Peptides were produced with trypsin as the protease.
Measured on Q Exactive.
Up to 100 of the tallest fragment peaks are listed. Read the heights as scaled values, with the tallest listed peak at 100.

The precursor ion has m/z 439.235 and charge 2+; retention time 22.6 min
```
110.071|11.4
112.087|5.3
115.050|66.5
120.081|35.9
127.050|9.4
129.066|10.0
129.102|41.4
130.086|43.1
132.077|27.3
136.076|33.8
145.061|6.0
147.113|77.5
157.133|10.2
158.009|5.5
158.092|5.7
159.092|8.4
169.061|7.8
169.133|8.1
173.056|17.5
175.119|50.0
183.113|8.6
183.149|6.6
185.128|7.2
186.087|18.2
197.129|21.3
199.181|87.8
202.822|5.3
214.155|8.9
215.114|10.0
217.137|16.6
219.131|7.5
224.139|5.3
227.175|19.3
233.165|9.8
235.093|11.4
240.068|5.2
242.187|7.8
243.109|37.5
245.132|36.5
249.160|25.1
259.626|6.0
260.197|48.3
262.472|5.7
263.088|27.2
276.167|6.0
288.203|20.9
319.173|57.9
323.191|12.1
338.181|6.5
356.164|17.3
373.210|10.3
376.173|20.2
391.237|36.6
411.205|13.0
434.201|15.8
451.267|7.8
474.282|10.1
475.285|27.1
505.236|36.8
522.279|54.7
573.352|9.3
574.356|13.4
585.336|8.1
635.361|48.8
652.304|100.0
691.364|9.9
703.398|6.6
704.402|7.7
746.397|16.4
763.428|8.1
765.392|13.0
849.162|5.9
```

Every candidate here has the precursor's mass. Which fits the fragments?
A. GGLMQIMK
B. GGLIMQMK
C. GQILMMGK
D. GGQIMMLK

D
b and y ions matched: 4 for A, 3 for B, 2 for C and 8 for D.

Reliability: 99%
Identified fragments:
y1: 147.113
y2: 260.197
y3: 391.237
y4: 522.279
y5: 635.361
y6: 763.428
b2: 115.050
b3: 243.109
y1-H2O: 129.102
y1-NH3: 130.086
y2-H2O: 242.187
y6-NH3: 746.397
b4-H2O: 338.181
a3: 215.114
int. IMM: 376.173